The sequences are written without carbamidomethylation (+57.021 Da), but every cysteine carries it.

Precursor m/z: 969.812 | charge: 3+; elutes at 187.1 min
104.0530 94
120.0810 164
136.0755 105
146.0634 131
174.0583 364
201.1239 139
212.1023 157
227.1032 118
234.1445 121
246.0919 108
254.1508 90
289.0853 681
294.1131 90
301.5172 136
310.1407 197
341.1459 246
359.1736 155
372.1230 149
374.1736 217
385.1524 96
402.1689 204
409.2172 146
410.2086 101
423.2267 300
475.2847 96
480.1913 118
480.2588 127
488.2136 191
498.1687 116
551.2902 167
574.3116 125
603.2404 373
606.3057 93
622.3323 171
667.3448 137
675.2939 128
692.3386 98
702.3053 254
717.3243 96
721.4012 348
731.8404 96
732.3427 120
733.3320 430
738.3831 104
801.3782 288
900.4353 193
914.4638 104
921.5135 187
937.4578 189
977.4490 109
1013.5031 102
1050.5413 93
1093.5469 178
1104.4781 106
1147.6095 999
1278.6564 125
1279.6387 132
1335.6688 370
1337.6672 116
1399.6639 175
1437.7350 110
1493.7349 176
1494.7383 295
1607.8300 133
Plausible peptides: {"(+42.01)-MDLPNEFDVVVLGTGMPESIVAAAFSR": 0.99}
PTMs: acetylation on the N-terminus; Calculated mass: 2906.4194 Da; Residues the ladder does not order: P4-L12, G13-T14, S19-I20, F25-R27
Interpreted peaks: 104.0530 is immonium M | 120.0810 is immonium F | 146.0634 is a1 | 174.0583 is b1 | 201.1239 is internal-SI | 212.1023 is internal-PN | 227.1032 is internal-PE | 289.0853 is b2 | 341.1459 is internal-PNE | 374.1736 is a3 | 402.1689 is b3 | 409.2172 is y3 | 480.2588 is y4 | 488.2136 is internal-PNEF | 551.2902 is y5 | 574.3116 is y11^2 | 603.2404 is internal-PNEFD | 622.3323 is y6 | 702.3053 is internal-PNEFDV | 721.4012 is y7 | 738.3831 is y15-18^2 | 921.5135 is y9 | 1050.5413 is y10 | 1147.6095 is y11 | 1278.6564 is y12 | 1335.6688 is y13 | 1493.7349 is y15 | 1494.7383 is y15 13C

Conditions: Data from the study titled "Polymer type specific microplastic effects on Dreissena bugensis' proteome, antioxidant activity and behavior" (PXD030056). Species: Dreissena rostriformis bugensis. The protease used was trypsin. Instrument for these spectra: Q Exactive HF-X.